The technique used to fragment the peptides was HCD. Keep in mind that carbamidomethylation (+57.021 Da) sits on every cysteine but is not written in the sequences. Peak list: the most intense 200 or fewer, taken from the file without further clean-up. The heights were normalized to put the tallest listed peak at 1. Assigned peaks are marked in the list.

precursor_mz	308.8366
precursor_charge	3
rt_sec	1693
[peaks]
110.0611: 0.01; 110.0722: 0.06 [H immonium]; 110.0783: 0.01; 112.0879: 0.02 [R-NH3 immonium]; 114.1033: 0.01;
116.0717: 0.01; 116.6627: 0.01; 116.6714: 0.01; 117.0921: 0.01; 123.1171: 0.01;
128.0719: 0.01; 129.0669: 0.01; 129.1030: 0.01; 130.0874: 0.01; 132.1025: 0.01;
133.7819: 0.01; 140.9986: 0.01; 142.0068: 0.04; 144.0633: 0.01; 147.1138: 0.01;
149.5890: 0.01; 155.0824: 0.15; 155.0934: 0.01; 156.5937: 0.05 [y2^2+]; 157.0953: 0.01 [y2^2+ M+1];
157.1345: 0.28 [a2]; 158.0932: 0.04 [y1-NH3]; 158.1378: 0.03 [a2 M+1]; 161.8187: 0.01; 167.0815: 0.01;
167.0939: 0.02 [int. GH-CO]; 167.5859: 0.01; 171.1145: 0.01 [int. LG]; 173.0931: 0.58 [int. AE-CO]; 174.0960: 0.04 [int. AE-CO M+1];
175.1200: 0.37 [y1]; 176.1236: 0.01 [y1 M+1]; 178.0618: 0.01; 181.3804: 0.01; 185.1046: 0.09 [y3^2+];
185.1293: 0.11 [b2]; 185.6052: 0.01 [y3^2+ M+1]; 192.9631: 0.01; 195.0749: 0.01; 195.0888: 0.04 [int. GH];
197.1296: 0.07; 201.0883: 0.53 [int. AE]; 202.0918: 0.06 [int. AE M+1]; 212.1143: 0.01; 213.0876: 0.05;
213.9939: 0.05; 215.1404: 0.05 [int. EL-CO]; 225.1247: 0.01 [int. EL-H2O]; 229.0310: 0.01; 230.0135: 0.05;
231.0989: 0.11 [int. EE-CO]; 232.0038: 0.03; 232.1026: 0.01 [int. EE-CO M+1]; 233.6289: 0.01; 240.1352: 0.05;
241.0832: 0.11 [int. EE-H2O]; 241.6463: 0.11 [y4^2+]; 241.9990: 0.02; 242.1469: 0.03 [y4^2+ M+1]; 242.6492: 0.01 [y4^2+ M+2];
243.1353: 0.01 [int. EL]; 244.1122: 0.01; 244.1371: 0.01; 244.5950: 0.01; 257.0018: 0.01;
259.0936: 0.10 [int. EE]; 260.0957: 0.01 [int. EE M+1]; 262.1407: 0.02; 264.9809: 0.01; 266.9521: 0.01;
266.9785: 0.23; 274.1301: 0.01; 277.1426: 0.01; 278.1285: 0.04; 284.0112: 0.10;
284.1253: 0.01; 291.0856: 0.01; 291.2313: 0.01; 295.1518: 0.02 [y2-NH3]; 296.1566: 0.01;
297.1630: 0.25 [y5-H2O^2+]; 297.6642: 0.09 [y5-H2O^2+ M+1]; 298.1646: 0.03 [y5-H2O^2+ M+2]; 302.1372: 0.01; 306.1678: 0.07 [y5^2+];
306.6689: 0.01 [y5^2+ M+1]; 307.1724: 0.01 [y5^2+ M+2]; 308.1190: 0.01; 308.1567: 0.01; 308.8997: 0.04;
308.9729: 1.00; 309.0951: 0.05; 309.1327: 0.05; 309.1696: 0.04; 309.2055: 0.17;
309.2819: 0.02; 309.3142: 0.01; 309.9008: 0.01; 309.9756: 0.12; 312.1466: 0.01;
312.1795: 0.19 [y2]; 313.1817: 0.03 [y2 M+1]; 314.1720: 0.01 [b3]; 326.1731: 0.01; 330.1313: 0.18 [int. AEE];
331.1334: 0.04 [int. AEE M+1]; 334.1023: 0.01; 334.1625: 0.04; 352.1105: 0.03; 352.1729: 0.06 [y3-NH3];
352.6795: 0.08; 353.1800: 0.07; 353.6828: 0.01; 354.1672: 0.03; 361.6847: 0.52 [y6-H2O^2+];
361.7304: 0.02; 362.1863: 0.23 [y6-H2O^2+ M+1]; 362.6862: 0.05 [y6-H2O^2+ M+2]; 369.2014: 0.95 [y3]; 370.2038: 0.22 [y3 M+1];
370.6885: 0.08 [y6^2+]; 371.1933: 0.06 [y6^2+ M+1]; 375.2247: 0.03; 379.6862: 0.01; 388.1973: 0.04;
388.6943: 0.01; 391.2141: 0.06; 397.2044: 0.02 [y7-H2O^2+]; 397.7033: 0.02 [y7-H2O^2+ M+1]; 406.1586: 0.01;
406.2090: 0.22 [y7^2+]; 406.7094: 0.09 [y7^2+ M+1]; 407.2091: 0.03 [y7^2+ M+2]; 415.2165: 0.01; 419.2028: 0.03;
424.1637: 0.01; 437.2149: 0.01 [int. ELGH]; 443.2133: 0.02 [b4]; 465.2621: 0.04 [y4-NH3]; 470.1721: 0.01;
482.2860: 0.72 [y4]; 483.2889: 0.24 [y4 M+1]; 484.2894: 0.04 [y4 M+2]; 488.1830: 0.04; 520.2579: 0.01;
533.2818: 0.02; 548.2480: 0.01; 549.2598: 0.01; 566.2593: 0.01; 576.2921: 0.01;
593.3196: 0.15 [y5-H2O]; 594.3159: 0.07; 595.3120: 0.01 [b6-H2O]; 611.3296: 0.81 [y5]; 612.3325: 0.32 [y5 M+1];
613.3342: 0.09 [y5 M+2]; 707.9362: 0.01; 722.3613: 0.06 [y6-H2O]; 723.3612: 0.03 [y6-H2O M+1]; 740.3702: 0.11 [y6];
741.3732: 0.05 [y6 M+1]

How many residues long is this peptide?
Peptide length = 8 residues.

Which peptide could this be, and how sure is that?
1) LAEELGHR - 0.99